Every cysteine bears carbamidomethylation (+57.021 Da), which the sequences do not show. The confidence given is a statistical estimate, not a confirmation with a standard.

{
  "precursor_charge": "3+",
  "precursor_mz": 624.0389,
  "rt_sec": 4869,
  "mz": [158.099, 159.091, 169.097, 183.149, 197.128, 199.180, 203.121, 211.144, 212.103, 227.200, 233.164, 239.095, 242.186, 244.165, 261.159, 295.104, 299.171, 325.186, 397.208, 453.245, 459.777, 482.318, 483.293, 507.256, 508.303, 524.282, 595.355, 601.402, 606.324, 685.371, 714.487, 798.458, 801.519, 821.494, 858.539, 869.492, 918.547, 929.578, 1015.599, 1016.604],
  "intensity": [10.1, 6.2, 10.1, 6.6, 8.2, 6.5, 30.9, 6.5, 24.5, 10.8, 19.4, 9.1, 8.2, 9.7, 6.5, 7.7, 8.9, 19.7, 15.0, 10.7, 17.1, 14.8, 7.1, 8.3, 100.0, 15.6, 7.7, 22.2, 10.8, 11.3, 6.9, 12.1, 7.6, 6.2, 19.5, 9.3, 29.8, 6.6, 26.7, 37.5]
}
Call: LDILTNLASAGSISLILR (90%)
Mods: none
Formula: C83H148N22O26
Precursor error: +0.7 ppm
Matched intensity: 17%
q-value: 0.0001
Observed mass: 1869.095 Da
What each peak is:
1016.604,y_10+
601.402,y_5+
858.539,y_8+
801.519,y_7+
714.487,y_6+
929.578,y_9+
821.494,y_16++

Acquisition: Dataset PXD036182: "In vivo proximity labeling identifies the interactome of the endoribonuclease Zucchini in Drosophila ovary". The sample was obtained from Drosophila melanogaster. The peptides come from proteins digested with trypsin. The spectra come from Orbitrap Eclipse, and fragmentation was by HCD.